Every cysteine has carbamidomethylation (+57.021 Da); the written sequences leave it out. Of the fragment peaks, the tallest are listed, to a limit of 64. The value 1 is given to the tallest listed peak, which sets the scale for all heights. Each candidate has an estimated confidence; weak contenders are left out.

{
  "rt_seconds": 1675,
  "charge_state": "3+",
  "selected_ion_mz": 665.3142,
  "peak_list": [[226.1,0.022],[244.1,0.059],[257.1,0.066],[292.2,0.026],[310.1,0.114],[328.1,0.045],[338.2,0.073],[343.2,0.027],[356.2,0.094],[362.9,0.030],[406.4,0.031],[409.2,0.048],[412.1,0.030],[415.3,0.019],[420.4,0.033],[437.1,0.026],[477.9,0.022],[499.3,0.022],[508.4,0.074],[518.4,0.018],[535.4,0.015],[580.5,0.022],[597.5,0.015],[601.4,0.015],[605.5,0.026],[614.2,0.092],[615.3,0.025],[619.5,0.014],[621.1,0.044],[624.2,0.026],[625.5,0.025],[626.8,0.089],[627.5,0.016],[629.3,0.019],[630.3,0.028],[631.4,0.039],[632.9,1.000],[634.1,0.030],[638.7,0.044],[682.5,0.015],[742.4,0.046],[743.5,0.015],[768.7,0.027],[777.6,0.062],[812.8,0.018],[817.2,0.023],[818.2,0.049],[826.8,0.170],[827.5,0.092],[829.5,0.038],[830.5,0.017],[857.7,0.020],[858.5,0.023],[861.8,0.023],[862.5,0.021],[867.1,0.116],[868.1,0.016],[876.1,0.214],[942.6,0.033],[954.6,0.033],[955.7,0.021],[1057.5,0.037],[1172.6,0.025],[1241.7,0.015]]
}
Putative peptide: RSPSADQSLDDS(ph)PSKVPK, probability 95%; or RSPSADQSLDDSPS(ph)KVPK, probability 5%
Modifications: phosphorylation on S12
Share of listed intensity explained: 57%
Order not fixed by the main ion series: R1-P3, S4-A5, S12-K15, V16-K18
Ions assigned (first sequence): y3 343.2 | y8-H3PO4++ 420.4 | y9-H3PO4++ 477.9 | b5 499.3 | b6 614.2 | b6 13C 615.3 | y11++ 626.8 | precursor-H3PO4+++ 632.9 | b7 742.4 | b7 13C 743.5 | b15-H3PO4++ 777.6 | y15++ 827.5 | b8 829.5 | b8 13C 830.5 | b16-H2O++ or y16-H2O++ 867.1 | b16++ or y16++ 876.1 | b9 942.6 | y9-H3PO4 954.6 | y9-H3PO4 13C 955.7 | b10 1057.5 | b11 1172.6 | b12-H3PO4 1241.7

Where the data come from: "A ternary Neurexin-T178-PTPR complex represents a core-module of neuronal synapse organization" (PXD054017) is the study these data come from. The study covers Mus musculus and Rattus norvegicus. Multi-epitope affinity purifications with many antibodies against synaptic proteins, using solubilized mouse brain membranes, were analysed by label-free MS to map trans-synaptic protein networks; IgG and target-knockout APs serve as negative controls. Knockdown of the tetraspanin T178B in cultured neurons tested its role in the Neurexin-T178-PTPR core module. Proteolysis was carried out with trypsin. Fragmentation method: CID. Expect fragment mass errors of up to 0.5 m/z.